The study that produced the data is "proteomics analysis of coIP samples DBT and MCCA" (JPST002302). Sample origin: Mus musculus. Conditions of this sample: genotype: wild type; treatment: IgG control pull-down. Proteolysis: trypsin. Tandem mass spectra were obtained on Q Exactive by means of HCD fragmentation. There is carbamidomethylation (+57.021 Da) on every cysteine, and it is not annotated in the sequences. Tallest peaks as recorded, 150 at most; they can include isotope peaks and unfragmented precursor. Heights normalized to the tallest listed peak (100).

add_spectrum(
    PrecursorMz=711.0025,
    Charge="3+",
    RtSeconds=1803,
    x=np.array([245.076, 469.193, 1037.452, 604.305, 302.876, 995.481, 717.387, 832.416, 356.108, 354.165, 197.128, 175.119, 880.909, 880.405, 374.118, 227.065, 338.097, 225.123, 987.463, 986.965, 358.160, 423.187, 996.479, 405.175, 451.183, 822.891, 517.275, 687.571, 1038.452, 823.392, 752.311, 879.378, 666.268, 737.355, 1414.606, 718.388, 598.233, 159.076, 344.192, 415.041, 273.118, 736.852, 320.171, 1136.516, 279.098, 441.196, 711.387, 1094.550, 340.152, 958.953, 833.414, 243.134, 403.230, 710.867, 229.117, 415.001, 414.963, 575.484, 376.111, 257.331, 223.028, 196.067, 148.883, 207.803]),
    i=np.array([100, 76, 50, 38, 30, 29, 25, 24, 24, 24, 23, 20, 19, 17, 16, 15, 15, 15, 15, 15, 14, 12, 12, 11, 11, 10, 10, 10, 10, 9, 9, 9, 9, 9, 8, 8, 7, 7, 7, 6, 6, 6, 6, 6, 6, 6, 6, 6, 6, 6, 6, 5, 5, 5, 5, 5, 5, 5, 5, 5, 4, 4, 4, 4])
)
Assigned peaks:
| m/z | ion |
|---|---|
| 175.119 | y1 +R |
| 403.230 | y3 +ID |
| 517.275 | y4 +N |
| 604.305 | y5 +S |
| 717.387 | y6 +I |
| 832.416 | y7 +D |
| 995.481 | y8 +Y |
| 1094.550 | y9 +V |
| 736.852 | y13^2 |
| 822.891 | y15^2 +TA |
| 880.405 | y16^2 +D |
| 986.965 | y19^2 +GGV |
| 159.076 | b2 +GT |
| 273.118 | b4 +GG |
| 1037.452 | b12 |
| 1136.516 | b13 +V |
| 1414.606 | b15 +YD |
| 718.388 | y6 iso1 |
| 737.355 | y13^2 iso1 |
| 823.392 | y15^2 iso1 |
| 833.414 | y7 iso1 |
| 880.909 | y16^2 iso1 |
| 987.463 | y19^2 iso1 |
| 996.479 | y8 iso1 |
| 1038.452 | b12 iso1 |
Putative peptide: GTGGVDTAAVADVYDISNIDR with a sodium ion in place of a proton (+21.982 Da); the site is not settled
Match confidence: 90%
Other candidates: nothing close
Protein's organism: Mus musculus